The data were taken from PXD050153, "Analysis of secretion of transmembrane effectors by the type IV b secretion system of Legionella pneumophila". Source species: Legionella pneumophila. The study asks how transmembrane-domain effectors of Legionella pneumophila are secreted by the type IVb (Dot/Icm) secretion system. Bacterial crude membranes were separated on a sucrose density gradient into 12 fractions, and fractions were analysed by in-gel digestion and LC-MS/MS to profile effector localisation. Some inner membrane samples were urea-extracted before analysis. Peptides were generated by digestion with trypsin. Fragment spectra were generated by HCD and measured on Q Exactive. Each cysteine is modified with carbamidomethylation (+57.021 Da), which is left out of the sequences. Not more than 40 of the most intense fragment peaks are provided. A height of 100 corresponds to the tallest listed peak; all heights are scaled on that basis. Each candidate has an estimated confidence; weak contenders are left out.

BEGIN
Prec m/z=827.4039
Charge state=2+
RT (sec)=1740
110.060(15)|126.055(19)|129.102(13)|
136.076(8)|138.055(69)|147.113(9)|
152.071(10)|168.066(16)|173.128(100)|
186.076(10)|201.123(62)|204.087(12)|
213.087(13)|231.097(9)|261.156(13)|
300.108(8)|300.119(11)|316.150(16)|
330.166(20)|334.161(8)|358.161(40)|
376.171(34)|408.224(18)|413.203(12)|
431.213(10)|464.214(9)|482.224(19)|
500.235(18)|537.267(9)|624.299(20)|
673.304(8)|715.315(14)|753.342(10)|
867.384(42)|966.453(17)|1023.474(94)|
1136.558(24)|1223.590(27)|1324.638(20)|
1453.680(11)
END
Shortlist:
  SIETSLGVNESEFNK (confidence 99%)
Chemical formula: C70H112N18O28
Monoisotopic mass: 1652.7893 Da
Explained intensity: 64%
Bonds covered: 13 of 14
Marked peaks: a2 at 173.128, y9 at 1023.474, b2 at 201.123, y7 at 867.384, y11 at 1223.590, y10 at 1136.558, y5 at 624.299, b3 at 330.166, y12 at 1324.638, b5-H2O at 500.235, y3 at 408.224, y8 at 966.453, y1-H2O at 129.102, y2 at 261.156, internal-ET-H2O at 213.087, b4-H2O at 413.203, y13 at 1453.680, y6 at 753.342, b4 at 431.213, internal-ET at 231.097, y4 at 537.267, y1 at 147.113